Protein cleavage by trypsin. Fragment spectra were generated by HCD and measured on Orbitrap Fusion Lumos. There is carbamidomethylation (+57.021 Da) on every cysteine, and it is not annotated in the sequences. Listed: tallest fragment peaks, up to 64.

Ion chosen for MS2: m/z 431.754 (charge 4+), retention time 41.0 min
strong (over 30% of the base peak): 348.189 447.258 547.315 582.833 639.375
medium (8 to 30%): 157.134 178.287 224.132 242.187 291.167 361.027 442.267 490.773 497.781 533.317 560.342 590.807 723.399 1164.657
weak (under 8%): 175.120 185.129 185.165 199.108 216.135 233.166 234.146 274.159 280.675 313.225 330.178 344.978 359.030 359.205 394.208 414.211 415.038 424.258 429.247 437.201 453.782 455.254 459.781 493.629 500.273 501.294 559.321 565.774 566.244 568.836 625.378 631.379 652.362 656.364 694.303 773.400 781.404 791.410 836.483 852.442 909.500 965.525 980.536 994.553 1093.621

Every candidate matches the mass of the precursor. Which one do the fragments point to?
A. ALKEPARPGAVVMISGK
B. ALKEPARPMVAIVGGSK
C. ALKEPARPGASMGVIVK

(B)
Count of matched b and y ions: 4 for A, 18 for B and 3 for C.

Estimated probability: 99%
Peak identities:
ion	m/z
a2	157.134
b2	185.129
y2-H2O	216.135
y5 2+	224.132
y2	234.146
internal-LK	242.187
y6 2+	280.675
y3	291.167
b3	313.225
y4-H2O	330.178
y4	348.189
b4-H2O	424.258
y5-H2O	429.247
b4	442.267
y5	447.258
b9 2+	497.781
b10 2+	547.315
y6	560.342
b11 2+	582.833
y7	631.379
b12 2+	639.375
internal-PARPMV	652.362
b9	994.553
b10	1093.621
b11	1164.657